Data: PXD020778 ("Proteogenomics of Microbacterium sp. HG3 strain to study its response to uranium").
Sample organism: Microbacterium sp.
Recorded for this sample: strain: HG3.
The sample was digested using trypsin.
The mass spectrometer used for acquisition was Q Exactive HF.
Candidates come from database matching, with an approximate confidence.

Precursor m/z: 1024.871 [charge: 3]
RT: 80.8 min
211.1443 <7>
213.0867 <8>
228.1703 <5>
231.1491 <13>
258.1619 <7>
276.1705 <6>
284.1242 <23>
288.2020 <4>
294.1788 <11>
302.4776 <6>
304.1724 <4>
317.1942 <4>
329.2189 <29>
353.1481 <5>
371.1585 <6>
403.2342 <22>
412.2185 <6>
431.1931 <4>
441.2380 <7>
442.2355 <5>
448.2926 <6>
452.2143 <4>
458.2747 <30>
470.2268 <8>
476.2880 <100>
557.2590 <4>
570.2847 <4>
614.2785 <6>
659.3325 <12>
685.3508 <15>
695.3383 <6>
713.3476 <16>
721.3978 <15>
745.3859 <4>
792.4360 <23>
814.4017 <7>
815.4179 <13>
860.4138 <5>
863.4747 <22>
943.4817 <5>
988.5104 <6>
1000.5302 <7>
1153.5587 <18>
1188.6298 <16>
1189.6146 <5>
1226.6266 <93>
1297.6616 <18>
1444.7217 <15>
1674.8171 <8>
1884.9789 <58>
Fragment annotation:
- 288.2020: y2 +LR
- 721.3978: y6
- 792.4360: y7 +A
- 863.4747: y8 +A
- 1000.5302: y9 +H
- 1226.6266: y11 +PE
- 1297.6616: y12 +A
- 1444.7217: y13 +F
- 1674.8171: y15 +TE
- 1884.9789: y17 +PI
- 329.2189: b3 +TVK
- 476.2880: b4 +F
- 1188.6298: b12
- 458.2747: b4-H2O
- 448.2926: a4
- 211.1443: PI internal
- 213.0867: PD internal
- 228.1703: VK internal
- 276.1705: KF internal
- 284.1242: PDA internal
- 371.1585: PDAS internal
- 431.1931: FPDA internal
- 470.2268: PDASV internal
- 557.2590: PDASVS internal
Rank 1: TVKFPDASVSGVPITEFAPEHAAAQAYLR
Est. probability: 0.90
Other contenders: none
Molecular formula: C140H214N36O42
Intensity explained: 71%
Cleavages seen: 12 of 28
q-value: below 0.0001
Stretches of unproven order: T1-K3, P5-V12, P13-I14, T15-E16, P19-E20, A24-Y27, L28-R29